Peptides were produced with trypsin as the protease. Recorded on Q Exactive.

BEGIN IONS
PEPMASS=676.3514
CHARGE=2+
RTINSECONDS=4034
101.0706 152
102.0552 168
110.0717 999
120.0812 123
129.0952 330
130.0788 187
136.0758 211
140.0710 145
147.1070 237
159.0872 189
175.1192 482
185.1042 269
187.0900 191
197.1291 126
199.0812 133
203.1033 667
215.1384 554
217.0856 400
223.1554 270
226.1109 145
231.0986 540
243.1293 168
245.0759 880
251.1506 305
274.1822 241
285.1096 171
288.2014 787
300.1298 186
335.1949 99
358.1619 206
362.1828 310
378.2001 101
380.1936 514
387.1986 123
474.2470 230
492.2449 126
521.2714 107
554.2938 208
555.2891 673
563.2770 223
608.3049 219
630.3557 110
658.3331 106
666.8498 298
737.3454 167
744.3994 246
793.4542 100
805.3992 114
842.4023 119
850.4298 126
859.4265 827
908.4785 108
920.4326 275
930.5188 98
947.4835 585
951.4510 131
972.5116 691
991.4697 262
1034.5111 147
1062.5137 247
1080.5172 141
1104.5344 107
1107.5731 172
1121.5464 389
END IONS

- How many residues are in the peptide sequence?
  11 amino acid residues.

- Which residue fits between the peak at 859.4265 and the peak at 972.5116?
  The step is 113.0851; leucine or isoleucine (L/I) has residue mass 113.0841 and matches it.

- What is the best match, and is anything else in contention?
  ELHLN[Deamidated]NNELVR [0.98]

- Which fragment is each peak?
  110.0717  Imm-H
859.4265  y7
972.5116  y8
555.2891  y9^2
215.1384  a2
380.1936  b3
175.1192  y1
362.1828  b3-H2O
744.3994  y6
608.3049  b5
102.0552  a1
842.4023  y7-NH3
630.3557  y5

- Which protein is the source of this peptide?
  Decorin (DCN, P28675), residues 271 to 281.

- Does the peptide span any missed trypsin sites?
  Missed sites: 0.